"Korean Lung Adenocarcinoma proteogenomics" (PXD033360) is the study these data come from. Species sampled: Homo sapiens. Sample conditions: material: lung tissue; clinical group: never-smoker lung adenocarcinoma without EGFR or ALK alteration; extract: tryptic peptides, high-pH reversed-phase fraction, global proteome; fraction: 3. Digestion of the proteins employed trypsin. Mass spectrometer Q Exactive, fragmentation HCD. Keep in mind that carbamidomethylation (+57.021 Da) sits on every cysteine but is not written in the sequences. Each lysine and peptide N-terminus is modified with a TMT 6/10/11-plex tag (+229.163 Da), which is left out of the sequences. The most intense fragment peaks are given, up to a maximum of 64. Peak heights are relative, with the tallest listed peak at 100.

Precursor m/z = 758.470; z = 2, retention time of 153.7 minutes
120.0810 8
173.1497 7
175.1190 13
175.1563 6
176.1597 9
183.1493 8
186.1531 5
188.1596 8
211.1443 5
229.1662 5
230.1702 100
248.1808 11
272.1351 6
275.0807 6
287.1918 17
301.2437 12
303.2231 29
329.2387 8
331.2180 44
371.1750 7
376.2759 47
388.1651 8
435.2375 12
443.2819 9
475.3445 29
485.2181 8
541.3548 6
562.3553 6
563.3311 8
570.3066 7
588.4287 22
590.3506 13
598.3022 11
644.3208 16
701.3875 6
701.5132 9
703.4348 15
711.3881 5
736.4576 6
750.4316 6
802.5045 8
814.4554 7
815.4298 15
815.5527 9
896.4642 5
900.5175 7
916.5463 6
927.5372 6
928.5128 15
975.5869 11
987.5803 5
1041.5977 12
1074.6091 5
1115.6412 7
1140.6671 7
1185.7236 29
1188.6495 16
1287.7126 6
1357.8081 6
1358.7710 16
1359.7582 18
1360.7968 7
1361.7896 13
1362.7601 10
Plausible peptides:
1. TPLCNLLVK (firm)
Modified residues: only the fixed ones
Formula: C63[13C]8H124N14[15N]2O17S
Calculated monoisotopic mass: 1514.9260 Da
Intensity explained: 54%
Peak annotations:
120.0810 8 unassigned
173.1497 7 unassigned
175.1190 13 unassigned
175.1563 6 unassigned
176.1597 9 unassigned
183.1493 8 unassigned
186.1531 5 unassigned
188.1596 8 unassigned
211.1443 5 unassigned
229.1662 5 unassigned
230.1702 100 intact tag
248.1808 11 unassigned
272.1351 6 unassigned
275.0807 6 unassigned
287.1918 17 unassigned
301.2437 12 unassigned
303.2231 29 a1+
329.2387 8 unassigned
331.2180 44 b1+
371.1750 7 int PLC
376.2759 47 y1+
388.1651 8 int LCN
435.2375 12 unassigned
443.2819 9 unassigned
475.3445 29 y2+
485.2181 8 int PLCN
541.3548 6 b3+
562.3553 6 unassigned
563.3311 8 unassigned
570.3066 7 unassigned
588.4287 22 y3+
590.3506 13 unassigned
598.3022 11 int PLCNL
644.3208 16 unassigned
701.3875 6 b4+
701.5132 9 y4+
703.4348 15 unassigned
711.3881 5 int PLCNLL
736.4576 6 unassigned
750.4316 6 unassigned
802.5045 8 unassigned
814.4554 7 unassigned
815.4298 15 b5+
815.5527 9 y5+
896.4642 5 unassigned
900.5175 7 a6+
916.5463 6 unassigned
927.5372 6 unassigned
928.5128 15 b6+
975.5869 11 y6+
987.5803 5 unassigned
1041.5977 12 b7+
1074.6091 5 unassigned
1115.6412 7 unassigned
1140.6671 7 b8+
1185.7236 29 y8+
1188.6495 16 unassigned
1287.7126 6 unassigned
1357.8081 6 unassigned
1358.7710 16 unassigned
1359.7582 18 unassigned
1360.7968 7 unassigned
1361.7896 13 unassigned
1362.7601 10 unassigned